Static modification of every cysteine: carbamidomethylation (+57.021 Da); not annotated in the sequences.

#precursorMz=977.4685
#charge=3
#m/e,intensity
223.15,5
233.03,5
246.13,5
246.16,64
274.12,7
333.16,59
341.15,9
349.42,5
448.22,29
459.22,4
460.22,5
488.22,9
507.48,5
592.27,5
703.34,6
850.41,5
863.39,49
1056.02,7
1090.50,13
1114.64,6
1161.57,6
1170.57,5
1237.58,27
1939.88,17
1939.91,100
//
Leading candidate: NAFSTAQTGIPENFSKFNLGATADSDAR
Certainty: strong
Cleavages seen: 8 of 27
From protein: Beta propeller domain containing protein (NVIE_002220, A0A060HML7)
Protein positions: 82-109
Stretches of unproven order: N1-F3, S4-A6, Q7-I10, P11-K16, N18-L19, G20-D24, S25-D26, A27-R28
Marked peaks: 246.16 = y2, 333.16 = b3, 341.15 = internal PEN, 448.22 = y4, 592.27 = b6, 703.34 = internal PENFSK, 863.39 = y9, 1090.50 = y11, 1237.58 = y12, 1939.91 = y18

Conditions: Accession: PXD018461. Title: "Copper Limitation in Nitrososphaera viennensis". This one is from Nitrososphaera viennensis EN76. Experimental condition: strain: EN76; material: cells; treatment: copper limitation (TETA chelator); time: 13 days; extract: TRIzol protein extract. Digested with trypsin. Measurements were performed with Q Exactive Plus as the instrument. Fragments with a clear isotope pattern were recalculated as singly charged ions.